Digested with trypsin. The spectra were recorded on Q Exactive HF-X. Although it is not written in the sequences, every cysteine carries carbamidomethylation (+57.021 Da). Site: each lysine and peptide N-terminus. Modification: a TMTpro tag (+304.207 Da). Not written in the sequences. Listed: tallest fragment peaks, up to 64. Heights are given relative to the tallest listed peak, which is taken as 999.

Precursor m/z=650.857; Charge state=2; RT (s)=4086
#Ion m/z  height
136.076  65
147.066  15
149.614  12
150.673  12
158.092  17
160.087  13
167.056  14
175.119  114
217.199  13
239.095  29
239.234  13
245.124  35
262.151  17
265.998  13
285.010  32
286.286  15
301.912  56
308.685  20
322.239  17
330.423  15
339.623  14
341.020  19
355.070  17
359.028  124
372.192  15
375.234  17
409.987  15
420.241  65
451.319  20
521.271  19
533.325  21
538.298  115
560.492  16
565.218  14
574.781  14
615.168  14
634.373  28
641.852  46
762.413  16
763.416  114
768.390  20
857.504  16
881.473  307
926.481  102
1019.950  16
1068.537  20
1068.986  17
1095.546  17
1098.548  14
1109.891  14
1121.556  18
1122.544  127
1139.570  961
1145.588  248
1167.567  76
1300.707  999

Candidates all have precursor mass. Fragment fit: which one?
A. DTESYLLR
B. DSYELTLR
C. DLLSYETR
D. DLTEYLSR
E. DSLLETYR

Option D, DLTEYLSR.

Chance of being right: 99%
Identified fragments:
precursor	1300.707
y7	881.473
y4	538.298
y1	175.119
b4	763.416
b5	926.481
Imm-Y	136.076
b1	420.241
precursor-H2O^2+	641.852
y2-NH3	245.124
b3	634.373
b2	533.325
y6	768.390
y4-NH3	521.271
y3	375.234
y2	262.151
y1-NH3	158.092